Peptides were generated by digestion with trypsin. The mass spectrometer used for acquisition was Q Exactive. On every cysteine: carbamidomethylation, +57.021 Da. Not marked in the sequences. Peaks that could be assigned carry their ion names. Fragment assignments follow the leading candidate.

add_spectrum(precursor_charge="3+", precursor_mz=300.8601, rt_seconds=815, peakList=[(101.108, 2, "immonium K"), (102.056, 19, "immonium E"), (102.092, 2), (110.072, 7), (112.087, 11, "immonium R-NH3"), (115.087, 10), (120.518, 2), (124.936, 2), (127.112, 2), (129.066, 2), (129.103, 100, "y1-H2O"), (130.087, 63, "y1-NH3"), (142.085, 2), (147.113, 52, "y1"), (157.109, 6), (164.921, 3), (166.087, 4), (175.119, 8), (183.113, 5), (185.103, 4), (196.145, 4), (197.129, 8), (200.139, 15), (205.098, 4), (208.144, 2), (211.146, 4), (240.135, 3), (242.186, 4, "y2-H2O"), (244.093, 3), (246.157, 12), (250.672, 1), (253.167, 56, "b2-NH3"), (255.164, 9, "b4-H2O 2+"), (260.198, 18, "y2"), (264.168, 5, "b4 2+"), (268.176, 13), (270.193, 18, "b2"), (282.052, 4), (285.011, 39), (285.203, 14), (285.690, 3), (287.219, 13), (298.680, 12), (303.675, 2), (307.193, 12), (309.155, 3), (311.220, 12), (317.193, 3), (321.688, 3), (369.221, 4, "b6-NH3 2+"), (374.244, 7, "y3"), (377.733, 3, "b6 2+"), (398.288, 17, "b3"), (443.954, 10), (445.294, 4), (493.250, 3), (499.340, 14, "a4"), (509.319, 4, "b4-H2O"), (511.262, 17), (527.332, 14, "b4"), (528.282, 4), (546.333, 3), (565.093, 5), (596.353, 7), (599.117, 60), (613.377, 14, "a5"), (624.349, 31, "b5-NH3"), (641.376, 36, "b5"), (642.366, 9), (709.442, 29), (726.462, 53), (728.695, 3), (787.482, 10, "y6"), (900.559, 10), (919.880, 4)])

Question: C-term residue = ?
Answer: K = lysine.

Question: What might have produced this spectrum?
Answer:
1) LRKENLK (confidence 90%)

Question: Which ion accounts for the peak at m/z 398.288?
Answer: m/z 398.288 is identified as b3, representing the first 3 residues (LRK), charge 1+.